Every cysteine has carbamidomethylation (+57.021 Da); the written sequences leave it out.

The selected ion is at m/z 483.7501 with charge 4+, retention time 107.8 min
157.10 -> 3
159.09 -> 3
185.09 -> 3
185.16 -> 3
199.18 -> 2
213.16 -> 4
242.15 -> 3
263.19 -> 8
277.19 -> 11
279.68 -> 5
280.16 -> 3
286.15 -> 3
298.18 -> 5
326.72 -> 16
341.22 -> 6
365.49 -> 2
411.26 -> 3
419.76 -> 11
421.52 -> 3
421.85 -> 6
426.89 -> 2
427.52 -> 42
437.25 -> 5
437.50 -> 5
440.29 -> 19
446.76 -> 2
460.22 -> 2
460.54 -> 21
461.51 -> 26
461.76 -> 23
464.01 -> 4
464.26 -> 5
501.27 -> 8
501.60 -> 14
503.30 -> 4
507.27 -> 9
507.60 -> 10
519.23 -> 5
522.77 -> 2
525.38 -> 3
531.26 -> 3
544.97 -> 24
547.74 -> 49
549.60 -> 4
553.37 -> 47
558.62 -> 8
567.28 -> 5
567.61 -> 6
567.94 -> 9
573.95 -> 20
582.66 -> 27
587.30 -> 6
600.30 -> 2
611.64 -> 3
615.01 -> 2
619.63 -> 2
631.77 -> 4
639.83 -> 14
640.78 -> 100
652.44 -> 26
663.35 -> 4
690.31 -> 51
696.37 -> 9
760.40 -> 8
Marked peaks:
m/z 519.23: y8^2+
m/z 547.74: y9^2+ +G
m/z 365.49: y9^3+
m/z 640.78: y10^2+ +W
m/z 427.52: y10^3+
m/z 690.31: y11^2+ +V
m/z 460.54: y11^3+
m/z 531.26: y13^3+ +VI
m/z 573.95: y14^3+ +Q
m/z 611.64: y15^3+ +L
m/z 213.16: b2 +VL
m/z 341.22: b3 +Q
m/z 440.29: b4 +V
m/z 553.37: b5 +I
m/z 652.44: b6 +V
m/z 631.77: y10-18^2+
m/z 185.16: a2
m/z 525.38: a5
m/z 242.15: internal-LQ
m/z 286.15: internal-VW
m/z 159.09: imm W
Match: VLQVIVWGDYGRM(ox)DHK (0.99)
Mods: oxidation on M13
Theoretical neutral mass: 1930.9724 Da
Precursor mass error: -0.5 ppm
Intensity explained: 56%
Cleavages seen: 8 of 15
Measured neutral mass: 1930.971 Da

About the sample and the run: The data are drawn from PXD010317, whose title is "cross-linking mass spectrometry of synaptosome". This one is from Mus musculus. Sample details: run type: fraction series; strain: C57BL/6; material: hippocampus; extract: synaptosome fraction; treatment: DSSO cross-linking; fraction: SCX fraction 18. Digestion enzyme: trypsin. Acquisition: CID on LTQ Orbitrap Elite.